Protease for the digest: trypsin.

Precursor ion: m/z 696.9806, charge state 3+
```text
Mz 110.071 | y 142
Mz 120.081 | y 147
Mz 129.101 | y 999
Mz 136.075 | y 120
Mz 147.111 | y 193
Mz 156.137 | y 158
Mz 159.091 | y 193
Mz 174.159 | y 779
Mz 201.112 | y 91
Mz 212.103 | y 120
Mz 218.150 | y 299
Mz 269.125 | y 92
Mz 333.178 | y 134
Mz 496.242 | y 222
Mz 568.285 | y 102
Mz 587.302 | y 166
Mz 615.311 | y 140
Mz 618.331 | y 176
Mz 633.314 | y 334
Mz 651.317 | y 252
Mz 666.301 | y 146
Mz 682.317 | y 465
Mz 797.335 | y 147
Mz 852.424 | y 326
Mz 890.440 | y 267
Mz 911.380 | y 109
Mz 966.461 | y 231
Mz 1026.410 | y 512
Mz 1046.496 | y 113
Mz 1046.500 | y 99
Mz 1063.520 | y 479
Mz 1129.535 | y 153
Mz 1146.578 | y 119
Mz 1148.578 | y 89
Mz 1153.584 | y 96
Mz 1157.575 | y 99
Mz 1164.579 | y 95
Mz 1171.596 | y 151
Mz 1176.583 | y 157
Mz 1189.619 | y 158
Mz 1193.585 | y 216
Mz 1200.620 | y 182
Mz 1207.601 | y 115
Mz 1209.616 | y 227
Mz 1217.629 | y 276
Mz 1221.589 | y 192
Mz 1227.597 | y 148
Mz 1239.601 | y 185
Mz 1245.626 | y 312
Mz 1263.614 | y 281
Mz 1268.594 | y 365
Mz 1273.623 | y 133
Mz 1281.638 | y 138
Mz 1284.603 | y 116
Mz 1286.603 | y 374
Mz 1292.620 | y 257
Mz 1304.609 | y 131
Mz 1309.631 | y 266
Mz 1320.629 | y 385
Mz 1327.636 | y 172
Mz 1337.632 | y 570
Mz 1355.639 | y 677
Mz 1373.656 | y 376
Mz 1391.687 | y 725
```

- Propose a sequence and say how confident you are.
  TPSHGWMNDPNGLWYDAK (prob. 99%)

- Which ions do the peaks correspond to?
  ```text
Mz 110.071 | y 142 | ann imm H
Mz 120.081 | y 147 | ann ?
Mz 129.101 | y 999 | ann y1-H2O
Mz 136.075 | y 120 | ann imm Y
Mz 147.111 | y 193 | ann y1
Mz 156.137 | y 158 | ann ?
Mz 159.091 | y 193 | ann imm W
Mz 174.159 | y 779 | ann ?
Mz 201.112 | y 91 | ann ?
Mz 212.103 | y 120 | ann b4++
Mz 218.150 | y 299 | ann y2
Mz 269.125 | y 92 | ann int PNG
Mz 333.178 | y 134 | ann y3
Mz 496.242 | y 222 | ann y4
Mz 568.285 | y 102 | ann int PNGLW
Mz 587.302 | y 166 | ann ?
Mz 615.311 | y 140 | ann ?
Mz 618.331 | y 176 | ann ?
Mz 633.314 | y 334 | ann ?
Mz 651.317 | y 252 | ann ?
Mz 666.301 | y 146 | ann b6
Mz 682.317 | y 465 | ann y5
Mz 797.335 | y 147 | ann b7
Mz 852.424 | y 326 | ann y7
Mz 890.440 | y 267 | ann ?
Mz 911.380 | y 109 | ann b8
Mz 966.461 | y 231 | ann y8
Mz 1026.410 | y 512 | ann b9
Mz 1046.496 | y 113 | ann y9-NH3
Mz 1046.500 | y 99 | ann ?
Mz 1063.520 | y 479 | ann y9
Mz 1129.535 | y 153 | ann ?
Mz 1146.578 | y 119 | ann ?
Mz 1148.578 | y 89 | ann ?
Mz 1153.584 | y 96 | ann ?
Mz 1157.575 | y 99 | ann ?
Mz 1164.579 | y 95 | ann ?
Mz 1171.596 | y 151 | ann ?
Mz 1176.583 | y 157 | ann ?
Mz 1189.619 | y 158 | ann ?
Mz 1193.585 | y 216 | ann ?
Mz 1200.620 | y 182 | ann ?
Mz 1207.601 | y 115 | ann ?
Mz 1209.616 | y 227 | ann ?
Mz 1217.629 | y 276 | ann ?
Mz 1221.589 | y 192 | ann ?
Mz 1227.597 | y 148 | ann ?
Mz 1239.601 | y 185 | ann ?
Mz 1245.626 | y 312 | ann ?
Mz 1263.614 | y 281 | ann ?
Mz 1268.594 | y 365 | ann ?
Mz 1273.623 | y 133 | ann ?
Mz 1281.638 | y 138 | ann ?
Mz 1284.603 | y 116 | ann ?
Mz 1286.603 | y 374 | ann ?
Mz 1292.620 | y 257 | ann ?
Mz 1304.609 | y 131 | ann ?
Mz 1309.631 | y 266 | ann ?
Mz 1320.629 | y 385 | ann ?
Mz 1327.636 | y 172 | ann ?
Mz 1337.632 | y 570 | ann ?
Mz 1355.639 | y 677 | ann ?
Mz 1373.656 | y 376 | ann ?
Mz 1391.687 | y 725 | ann ?
```

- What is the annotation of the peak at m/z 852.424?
  m/z 852.424 = y7; the last 7 residues (GLWYDAK), charge 1+.

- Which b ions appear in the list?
  b4, b6, b7, b8 and b9.